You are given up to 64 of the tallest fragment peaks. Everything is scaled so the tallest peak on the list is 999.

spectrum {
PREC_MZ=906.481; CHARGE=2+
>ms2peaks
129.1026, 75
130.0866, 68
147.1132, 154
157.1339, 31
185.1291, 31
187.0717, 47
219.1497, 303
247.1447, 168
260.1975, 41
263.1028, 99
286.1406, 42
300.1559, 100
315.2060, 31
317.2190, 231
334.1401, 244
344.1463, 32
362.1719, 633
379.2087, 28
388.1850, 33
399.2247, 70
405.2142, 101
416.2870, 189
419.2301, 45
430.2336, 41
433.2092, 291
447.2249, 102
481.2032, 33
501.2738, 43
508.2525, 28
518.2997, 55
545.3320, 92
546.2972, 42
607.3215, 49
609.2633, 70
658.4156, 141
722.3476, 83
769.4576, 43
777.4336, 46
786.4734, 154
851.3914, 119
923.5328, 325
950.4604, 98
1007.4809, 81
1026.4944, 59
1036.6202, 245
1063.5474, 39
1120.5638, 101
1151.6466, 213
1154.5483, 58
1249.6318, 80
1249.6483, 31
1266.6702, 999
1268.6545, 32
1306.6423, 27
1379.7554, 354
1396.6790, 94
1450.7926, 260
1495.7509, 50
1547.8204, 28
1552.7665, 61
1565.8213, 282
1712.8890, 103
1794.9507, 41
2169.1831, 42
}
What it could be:
  VFDALN(+0.98)DIHQLEVGIK	0.99
PTMs: deamidation on N6 | Calculated mass: 1810.9465 Da | Matched intensity: 87% | Bonds covered: 15 of 15 | Protein match: Pyruvate carboxylase (SMACR_05967, A0A8S8ZUM7) | Position in protein: 649-664 | Organism: Sordaria macrospora | Residues the ladder does not order: none
Peaks accounted for: 1266.6702 y11, 362.1719 b3, 1379.7554 y12, 923.5328 y8, 219.1497 a2, 433.2092 b4, 1565.8213 y14, 1450.7926 y13, 1036.6202 y9, 334.1401 int(FDA), 317.2190 y3, 1151.6466 y10, 416.2870 y4, 247.1447 b2, 147.1132 y1, 786.4734 y7, 658.4156 y6, 1712.8890 y15, 447.2249 int(FDAL), 405.2142 a4, 300.1559 int(DAL), 263.1028 int(FD), 1396.6790 b12, 545.3320 y5, 1249.6318 b11-H2O, 129.1026 y1-H2O, 399.2247 int(LEVG), 130.0866 y1-NH3, 1552.7665 b14, 1026.4944 b9, 1154.5483 b10, 518.2997 a5, 1495.7509 b13, 187.0717 int(DA), 286.1406 int(EVG), 546.2972 b5, 260.1975 y2, 481.2032 int(N(+0.98)DIH), 344.1463 int(LN(+0.98)D), 185.1291 int(AL), 157.1339 int(AL-CO), 1249.6483 y11-NH3, 508.2525 int(HQLE), 379.2087 int(IHQ), 1547.8204 y14-H2O

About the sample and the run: Sample from Sordaria macrospora. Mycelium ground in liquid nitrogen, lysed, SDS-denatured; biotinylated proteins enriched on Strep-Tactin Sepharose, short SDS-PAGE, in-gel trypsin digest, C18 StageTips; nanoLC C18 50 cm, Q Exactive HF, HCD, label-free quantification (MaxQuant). Recorded for this sample: material: mycelium; medium: Sordaria Westergaard's medium with 50 nM biotin and 40 mg/L arginine; time: 4 days growth; treatment: biotin boost 10 µM, 30 min; extract: biotin affinity purification (Strep-Tactin). Digestion enzyme: trypsin. Instrument = Q Exactive HF. Where isotope peaks gave a fragment's charge, it was converted to its singly charged m/z.